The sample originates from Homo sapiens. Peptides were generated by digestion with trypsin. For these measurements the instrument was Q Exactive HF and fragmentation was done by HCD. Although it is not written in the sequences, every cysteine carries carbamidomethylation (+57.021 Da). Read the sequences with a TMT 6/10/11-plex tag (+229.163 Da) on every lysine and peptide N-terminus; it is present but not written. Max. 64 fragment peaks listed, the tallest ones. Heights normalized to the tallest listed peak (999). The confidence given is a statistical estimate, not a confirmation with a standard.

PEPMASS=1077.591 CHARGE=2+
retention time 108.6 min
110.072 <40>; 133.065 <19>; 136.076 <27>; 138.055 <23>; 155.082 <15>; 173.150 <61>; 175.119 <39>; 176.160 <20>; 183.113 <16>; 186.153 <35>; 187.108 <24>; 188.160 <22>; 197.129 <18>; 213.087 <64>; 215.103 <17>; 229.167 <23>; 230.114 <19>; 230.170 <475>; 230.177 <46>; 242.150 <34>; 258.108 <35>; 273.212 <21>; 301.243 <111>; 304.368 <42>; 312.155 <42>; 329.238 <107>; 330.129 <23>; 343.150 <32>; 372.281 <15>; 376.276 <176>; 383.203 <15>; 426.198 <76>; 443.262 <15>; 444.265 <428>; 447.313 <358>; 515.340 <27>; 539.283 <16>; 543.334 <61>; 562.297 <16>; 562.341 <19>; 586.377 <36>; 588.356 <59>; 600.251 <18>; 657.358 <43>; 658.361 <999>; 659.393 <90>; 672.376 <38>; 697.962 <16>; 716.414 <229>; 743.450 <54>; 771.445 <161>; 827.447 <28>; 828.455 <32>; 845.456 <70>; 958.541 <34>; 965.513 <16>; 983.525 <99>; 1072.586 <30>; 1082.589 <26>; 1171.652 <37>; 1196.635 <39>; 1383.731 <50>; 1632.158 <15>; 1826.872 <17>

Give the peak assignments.
155.082 [int GP] | 187.108 [int DV-CO] | 213.087 [int PD] | 215.103 [int DV] | 230.170 [intact tag] | 301.243 [a1] | 312.155 [int PDV] | 329.238 [b1] | 330.129 [int DVD] | 376.276 [y1] | 426.198 [int PDVN] | 444.265 [b2] | 447.313 [y2] | 515.340 [a3] | 539.283 [int PDVNI] | 543.334 [b3] | 562.341 [y3] | 658.361 [b4] | 659.393 [y4] | 716.414 [y5] | 743.450 [a5] | 771.445 [b5] | 827.447 [y6-H2O] | 845.456 [y6] | 958.541 [y7] | 965.513 [b7-H2O] | 983.525 [b7] | 1072.586 [y8] | 1082.589 [b8] | 1171.652 [y9] | 1196.635 [b9] | 1383.731 [y11]

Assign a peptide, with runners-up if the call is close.
1. VDVDIPDVNIEGPDAK, probability 0.99

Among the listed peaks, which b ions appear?
b1, b2, b3, b4, b5, b7, b8 and b9.